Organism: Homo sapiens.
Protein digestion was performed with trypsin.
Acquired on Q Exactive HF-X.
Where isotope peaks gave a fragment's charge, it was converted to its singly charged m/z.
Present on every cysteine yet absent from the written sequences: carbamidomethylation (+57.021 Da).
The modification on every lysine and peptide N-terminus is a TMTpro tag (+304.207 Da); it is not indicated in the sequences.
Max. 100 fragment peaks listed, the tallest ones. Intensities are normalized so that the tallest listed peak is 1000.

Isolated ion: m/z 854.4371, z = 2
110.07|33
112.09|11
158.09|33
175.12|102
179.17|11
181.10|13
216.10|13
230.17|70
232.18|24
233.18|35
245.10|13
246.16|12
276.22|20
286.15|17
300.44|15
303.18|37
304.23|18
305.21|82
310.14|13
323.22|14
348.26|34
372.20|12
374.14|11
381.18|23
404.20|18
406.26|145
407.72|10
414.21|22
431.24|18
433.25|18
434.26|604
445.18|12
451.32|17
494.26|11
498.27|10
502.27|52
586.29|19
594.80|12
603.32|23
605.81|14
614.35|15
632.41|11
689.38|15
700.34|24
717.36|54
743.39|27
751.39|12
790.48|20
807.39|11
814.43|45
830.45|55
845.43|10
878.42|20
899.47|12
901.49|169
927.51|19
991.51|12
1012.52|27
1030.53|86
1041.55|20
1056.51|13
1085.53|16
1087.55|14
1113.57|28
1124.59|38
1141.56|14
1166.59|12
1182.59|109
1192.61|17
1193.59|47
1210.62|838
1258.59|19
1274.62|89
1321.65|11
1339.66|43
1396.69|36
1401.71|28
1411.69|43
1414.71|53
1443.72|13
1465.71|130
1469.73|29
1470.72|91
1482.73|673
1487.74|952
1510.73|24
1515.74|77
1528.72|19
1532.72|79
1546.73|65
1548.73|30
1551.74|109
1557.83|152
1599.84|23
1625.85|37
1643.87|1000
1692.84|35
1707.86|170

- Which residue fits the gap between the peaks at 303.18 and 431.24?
  With a residue mass of 128.06, glutamine (Q) matches the gap of 128.06.

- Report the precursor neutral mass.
  The calculation (m/z − 1.00728) × 2 returns 1706.860 Da.

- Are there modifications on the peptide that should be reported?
  Yes; oxidation on M3.

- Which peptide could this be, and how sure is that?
  EPM[+15.9949]EALNTAQGAR
Confidence: 99%

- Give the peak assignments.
  112.09: Imm-R-NH3
158.09: y1-NH3
175.12: y1
246.16: y2
286.15: y3-NH3
303.18: y3
305.21: cleaved tag
374.14: PM[+15.9949]E internal
406.26: a1
414.21: y4-NH3
431.24: y4
434.26: b1
445.18: PM[+15.9949]EA internal
502.27: y5
586.29: y6-NH3
603.32: y6
614.35: b3-CH4SO
700.34: y7-NH3
717.36: y7
743.39: b4-CH4SO
807.39: b4
814.43: b5-CH4SO
830.45: y8
845.43: precursor-H2O++
878.42: b5
901.49: y9
927.51: b6-CH4SO
991.51: b6
1012.52: y10-H2O
1030.53: y10
1041.55: b7-CH4SO
1087.55: b7-H2O
1113.57: y11-CH4SO
1210.62: y12-CH4SO
1274.62: y12
1515.74: b12-H2O
1707.86: precursor

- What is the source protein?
  Transmembrane protein 65 (TMEM65, Q6PI78), residues 61 to 73.

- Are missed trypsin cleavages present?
  None.